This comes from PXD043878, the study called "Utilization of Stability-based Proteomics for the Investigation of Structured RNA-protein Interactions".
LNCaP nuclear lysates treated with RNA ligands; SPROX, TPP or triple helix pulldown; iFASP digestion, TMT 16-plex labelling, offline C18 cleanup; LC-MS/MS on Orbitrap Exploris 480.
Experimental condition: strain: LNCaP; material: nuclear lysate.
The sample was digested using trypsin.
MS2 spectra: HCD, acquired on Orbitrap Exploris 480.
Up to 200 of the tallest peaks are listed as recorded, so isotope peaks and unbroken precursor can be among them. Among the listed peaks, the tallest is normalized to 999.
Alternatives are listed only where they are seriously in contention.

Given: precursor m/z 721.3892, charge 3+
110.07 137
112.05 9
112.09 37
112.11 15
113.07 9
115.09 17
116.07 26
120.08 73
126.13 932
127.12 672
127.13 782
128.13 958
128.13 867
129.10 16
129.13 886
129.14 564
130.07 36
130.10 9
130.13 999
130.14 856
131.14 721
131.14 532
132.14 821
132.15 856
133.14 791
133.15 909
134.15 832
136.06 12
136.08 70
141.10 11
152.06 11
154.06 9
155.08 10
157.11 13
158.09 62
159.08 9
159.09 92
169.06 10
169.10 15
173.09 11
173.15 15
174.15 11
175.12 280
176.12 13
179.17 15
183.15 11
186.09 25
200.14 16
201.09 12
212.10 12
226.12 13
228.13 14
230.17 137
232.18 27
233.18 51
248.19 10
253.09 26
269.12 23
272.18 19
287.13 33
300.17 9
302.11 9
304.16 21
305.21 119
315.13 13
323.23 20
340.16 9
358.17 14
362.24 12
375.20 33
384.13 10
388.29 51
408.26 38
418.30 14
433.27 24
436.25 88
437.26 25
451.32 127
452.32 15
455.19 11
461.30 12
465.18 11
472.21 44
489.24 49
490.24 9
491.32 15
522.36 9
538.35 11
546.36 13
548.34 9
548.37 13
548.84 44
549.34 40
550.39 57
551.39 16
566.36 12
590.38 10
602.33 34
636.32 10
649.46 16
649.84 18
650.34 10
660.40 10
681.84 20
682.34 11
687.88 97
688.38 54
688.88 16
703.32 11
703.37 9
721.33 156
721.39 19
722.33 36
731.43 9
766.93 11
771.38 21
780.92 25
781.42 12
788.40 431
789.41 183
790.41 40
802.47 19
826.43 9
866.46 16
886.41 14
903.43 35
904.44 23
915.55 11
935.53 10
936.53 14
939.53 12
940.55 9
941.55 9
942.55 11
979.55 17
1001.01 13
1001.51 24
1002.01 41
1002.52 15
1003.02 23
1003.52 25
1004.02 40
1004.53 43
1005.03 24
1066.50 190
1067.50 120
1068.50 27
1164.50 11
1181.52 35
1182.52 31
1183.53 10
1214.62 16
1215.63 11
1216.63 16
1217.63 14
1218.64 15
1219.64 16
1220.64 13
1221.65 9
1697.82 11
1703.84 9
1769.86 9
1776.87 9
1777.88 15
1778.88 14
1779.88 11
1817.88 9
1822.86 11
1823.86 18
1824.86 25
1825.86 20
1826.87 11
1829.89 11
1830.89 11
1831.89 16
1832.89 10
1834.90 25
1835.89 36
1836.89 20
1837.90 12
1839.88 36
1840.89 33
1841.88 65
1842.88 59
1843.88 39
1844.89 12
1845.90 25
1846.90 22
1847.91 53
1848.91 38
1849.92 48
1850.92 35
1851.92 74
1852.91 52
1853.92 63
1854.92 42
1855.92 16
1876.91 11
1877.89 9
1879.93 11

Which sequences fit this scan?
* [+304.2071]-MLK[+304.2071]DYDWINAER 0.99

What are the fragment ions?
112.09 R-NH3 immonium, 126.13 reporter, 127.12 reporter, 127.13 reporter, 128.13 reporter, 128.13 reporter, 129.13 reporter, 129.14 reporter, 130.13 reporter, 130.14 reporter, 131.14 reporter, 131.14 reporter, 132.14 reporter, 132.15 reporter, 133.14 reporter, 133.15 reporter, 134.15 reporter, 136.08 Y immonium, 157.11 y1-H2O, 158.09 y1-NH3, 159.09 W immonium, 173.09 internal AE-CO, 175.12 y1, 176.12 y1 isotope, 186.09 internal NA, 200.14 internal IN-CO, 201.09 internal AE, 228.13 internal IN, 272.18 internal WI-CO, 287.13 y2-NH3, 300.17 internal WI, 302.11 internal DW, 304.16 y2, 305.21 intact tag, 315.13 internal NAE, 358.17 y3-NH3, 375.20 y3, 408.26 a1, 436.25 b1, 437.26 b1 isotope, 465.18 internal YDW, 472.21 y4-NH3, 489.24 y4, 490.24 y4 isotope, 491.32 b3++, 548.34 internal K[+304.2071]D, 548.84 b4++, 549.34 b4++ isotope, 602.33 y5, 687.88 b6++, 688.38 b6++ isotope, 688.88 b6++ 2nd isotope, 721.39 p+++, 771.38 y6-NH3, 780.92 b7++, 781.42 b7++ isotope, 788.40 y6, 789.41 y6 isotope, 790.41 y6 2nd isotope, 826.43 internal K[+304.2071]DYD, 886.41 y7-NH3, 903.43 y7, 904.44 y7 isotope, 1066.50 y8, 1067.50 y8 isotope, 1068.50 y8 2nd isotope, 1164.50 y9-NH3, 1181.52 y9, 1182.52 y9 isotope, 1183.53 y9 2nd isotope

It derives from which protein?
Structural maintenance of chromosomes protein 2 (SMC2, O95347), residues 934 to 945.